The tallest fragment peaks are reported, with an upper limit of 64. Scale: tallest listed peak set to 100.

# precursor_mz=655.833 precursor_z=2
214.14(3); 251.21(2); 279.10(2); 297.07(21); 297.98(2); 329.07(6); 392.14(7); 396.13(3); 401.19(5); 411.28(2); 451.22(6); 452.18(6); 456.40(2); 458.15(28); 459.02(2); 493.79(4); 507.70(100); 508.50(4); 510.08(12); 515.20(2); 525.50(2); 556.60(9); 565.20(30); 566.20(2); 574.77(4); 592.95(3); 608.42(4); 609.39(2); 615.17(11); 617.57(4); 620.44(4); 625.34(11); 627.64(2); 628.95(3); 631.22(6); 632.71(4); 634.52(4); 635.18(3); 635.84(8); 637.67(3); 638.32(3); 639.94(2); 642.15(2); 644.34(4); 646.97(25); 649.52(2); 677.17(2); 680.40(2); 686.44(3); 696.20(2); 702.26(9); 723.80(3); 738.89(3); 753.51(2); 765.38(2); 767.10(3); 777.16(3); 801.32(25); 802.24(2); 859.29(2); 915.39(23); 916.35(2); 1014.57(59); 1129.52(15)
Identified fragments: b6 = 1014.57 | b4 = 801.32 | prec-H2O++ = 646.97 | b5 = 915.39 | y2 = 297.07 | b7 = 1129.52 | y4 = 510.08 | b2 = 615.17 | b3 = 702.26 | b1 = 452.18 | y3 = 396.13 | y6 = 696.20 | y7 = 859.29 | b5 isotope = 916.35 | y2-H2O = 279.10 | b4 isotope = 802.24
Best hit: [TMTpro]-FYSVNVDY
Probability: 99%
Modified residues: a TMTpro tag on the N-terminus | Elemental formula: C56[13C]7H88N10[15N]2O18 | Matched intensity: 41% | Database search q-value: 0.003 | Organism: Homo sapiens

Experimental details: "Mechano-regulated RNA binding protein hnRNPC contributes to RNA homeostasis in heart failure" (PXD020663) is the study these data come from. The biological source of the sample is Homo sapiens. The study asks how extracellular matrix remodelling in heart failure changes the RNA-binding protein hnRNPC, its localisation to the sarcomeric Z-disk, and alternative splicing. The proteomics part uses hnRNPC immunoprecipitation and TMT-labelled quantitative proteomics. Protein digestion was performed with trypsin. The spectra come from Orbitrap Fusion Lumos, and fragmentation was by CID. Fragment masses are of low resolution, good to about 0.5 m/z.